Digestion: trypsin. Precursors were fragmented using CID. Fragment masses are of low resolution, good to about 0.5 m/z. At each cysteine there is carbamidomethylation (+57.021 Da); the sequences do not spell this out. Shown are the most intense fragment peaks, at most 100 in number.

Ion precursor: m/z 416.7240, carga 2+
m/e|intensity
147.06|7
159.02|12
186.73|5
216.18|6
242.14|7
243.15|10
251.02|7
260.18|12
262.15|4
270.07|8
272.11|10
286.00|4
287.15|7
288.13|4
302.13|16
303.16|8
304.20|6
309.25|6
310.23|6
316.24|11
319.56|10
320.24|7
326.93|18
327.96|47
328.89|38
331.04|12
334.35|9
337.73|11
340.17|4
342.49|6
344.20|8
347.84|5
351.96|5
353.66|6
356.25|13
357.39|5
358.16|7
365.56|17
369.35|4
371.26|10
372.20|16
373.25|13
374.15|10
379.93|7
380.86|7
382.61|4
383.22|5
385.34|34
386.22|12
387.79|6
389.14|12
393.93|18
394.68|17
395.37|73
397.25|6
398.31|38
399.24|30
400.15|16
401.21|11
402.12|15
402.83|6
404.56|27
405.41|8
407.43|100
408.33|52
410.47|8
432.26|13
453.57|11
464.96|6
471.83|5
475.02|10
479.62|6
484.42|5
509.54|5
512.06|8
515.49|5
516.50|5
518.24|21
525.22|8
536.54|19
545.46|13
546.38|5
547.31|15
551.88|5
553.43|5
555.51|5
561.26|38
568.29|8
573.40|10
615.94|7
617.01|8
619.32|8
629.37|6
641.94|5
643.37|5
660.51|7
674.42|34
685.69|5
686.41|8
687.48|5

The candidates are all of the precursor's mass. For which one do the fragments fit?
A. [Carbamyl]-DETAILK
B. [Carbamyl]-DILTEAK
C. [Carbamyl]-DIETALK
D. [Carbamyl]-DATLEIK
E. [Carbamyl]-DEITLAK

[Carbamyl]-DIETALK (C). The counts of b and y ions that match are 11 for A, 8 for B, 13 for C, 10 for D and 11 for E.

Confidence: highly likely
Fragment annotation: 147.06: y(1), 260.18: y(2), 331.04: y(3), 432.26: y(4), 561.26: y(5), 674.42: y(6), 159.02: b(1), 272.11: b(2), 573.40: b(5), 686.41: b(6), 243.15: y(2)-NH3, 383.22: b(3)-H2O, 407.43: parent-H2O^2